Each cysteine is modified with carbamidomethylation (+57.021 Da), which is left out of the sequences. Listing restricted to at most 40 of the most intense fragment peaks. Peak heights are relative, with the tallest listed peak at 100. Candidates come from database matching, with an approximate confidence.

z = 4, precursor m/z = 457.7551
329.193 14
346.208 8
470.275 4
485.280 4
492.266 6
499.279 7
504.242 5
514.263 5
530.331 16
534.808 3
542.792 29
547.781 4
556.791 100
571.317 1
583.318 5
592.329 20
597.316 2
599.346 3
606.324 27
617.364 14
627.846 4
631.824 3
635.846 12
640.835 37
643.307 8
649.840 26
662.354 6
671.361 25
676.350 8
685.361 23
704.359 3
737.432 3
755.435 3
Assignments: 346.208 y3 +QAK; 530.331 y5 +AI; 617.364 y6 +S; 514.263 b4; 643.307 b5 +E; 492.266 b8²⁺ +LRA; 556.791 b9²⁺ +E; 606.324 b10²⁺ +V; 649.840 b11²⁺ +S; 685.361 b12²⁺ +A; 547.781 b9-H2O²⁺; 597.316 b10-H2O²⁺; 640.835 b11-H2O²⁺; 676.350 b12-H2O²⁺; 470.275 internal ELRA
Rank 1: DREIELRAEVSAIQAK - confident
PTMs: none
Molecular formula: C77H134N24O27
Mass error: +3.4 ppm
Explained intensity: 66%
Cleavages seen: 8 of 15
Stretches of unproven order: D1-I4, L6-A8, Q14-K16

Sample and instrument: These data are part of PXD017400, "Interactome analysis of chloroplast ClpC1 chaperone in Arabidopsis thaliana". The biological source of the sample is Arabidopsis thaliana. In vivo substrate trapping of the chloroplast chaperone CLPC1 in Arabidopsis thaliana. Rosette leaf extracts from plants expressing STREPII-tagged CLPC1 wild type or a Walker B trap mutant were affinity purified and analysed by gel-slice LC-MS/MS to find enriched interactors. Conditions of this sample: material: rosette leaf, StrepTactin affinity eluate. The proteins had been digested by trypsin. Tandem mass spectra were obtained on Q Exactive.